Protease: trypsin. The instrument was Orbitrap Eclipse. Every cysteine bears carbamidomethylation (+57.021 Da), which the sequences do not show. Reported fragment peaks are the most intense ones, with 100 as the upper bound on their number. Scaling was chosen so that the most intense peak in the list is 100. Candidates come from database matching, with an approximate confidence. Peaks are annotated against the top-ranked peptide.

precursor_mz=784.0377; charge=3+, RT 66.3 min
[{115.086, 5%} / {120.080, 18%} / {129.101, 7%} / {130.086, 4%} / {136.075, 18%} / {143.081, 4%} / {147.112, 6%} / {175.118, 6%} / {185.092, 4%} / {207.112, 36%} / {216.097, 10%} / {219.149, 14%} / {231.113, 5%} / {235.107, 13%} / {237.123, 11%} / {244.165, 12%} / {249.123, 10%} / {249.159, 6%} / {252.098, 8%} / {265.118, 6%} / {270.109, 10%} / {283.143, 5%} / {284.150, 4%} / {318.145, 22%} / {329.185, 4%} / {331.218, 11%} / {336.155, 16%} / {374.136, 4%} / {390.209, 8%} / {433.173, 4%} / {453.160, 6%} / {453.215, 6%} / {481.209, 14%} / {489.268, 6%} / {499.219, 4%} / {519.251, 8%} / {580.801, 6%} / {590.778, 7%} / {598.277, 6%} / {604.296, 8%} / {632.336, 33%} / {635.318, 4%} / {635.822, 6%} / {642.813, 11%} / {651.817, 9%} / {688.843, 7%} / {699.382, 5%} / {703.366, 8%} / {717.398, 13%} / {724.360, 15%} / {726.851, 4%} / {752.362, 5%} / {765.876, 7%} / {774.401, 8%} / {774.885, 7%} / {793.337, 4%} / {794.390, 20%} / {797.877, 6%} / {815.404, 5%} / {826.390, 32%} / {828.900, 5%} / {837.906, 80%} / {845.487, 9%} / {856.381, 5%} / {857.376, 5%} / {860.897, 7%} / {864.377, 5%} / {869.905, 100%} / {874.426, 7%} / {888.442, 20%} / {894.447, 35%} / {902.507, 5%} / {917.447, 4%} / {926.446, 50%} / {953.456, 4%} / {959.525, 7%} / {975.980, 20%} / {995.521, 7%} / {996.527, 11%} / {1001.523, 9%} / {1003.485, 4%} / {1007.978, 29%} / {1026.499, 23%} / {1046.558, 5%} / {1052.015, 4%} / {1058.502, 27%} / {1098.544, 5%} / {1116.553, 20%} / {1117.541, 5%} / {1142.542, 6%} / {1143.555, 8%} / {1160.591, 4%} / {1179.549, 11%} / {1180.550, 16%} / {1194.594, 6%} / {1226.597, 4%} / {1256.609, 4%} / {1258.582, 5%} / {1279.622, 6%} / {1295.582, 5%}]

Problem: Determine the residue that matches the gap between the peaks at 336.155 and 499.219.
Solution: Observed 163.064, residue mass 163.063, matched to tyrosine (Y).

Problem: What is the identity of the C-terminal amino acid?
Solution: Arginine (R).

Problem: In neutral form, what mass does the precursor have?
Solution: Applying (m/z − 1.00728) × 3 yields 2349.091 Da.

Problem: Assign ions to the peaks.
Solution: 175.12: y1, 331.22: y2, 717.40: y6, 1160.59: y10, 580.80: y10^2, 688.84: y12^2, 724.36: y13^2, 797.88: y14^2, 826.39: y15^2, 869.91: y16^2, 926.45: y17^2, 1007.98: y18^2, 1058.50: y19^2, 235.11: b2, 336.16: b3, 499.22: b4, 699.38: y6-18, 815.40: y7-17, 765.88: y14-64^2, 794.39: y15-64^2, 837.91: y16-64^2, 860.90: y16-18^2, 894.45: y17-64^2, 917.45: y17-18^2, 975.98: y18-64^2, 1026.50: y19-64^2, 318.15: b3-18, 481.21: b4-18, 207.11: a2, 216.10: TN internal, 231.11: FT-18 internal, 237.12: TY-28 internal, 249.12: FT internal, 265.12: TY internal, 120.08: immonium F, 136.08: immonium Y

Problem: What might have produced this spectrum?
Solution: SFTYISGM(ox)ASETNIDLASDRR
Chance of being right: 99%
Next best: none found

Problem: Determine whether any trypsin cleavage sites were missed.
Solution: Yes, 1: after R20.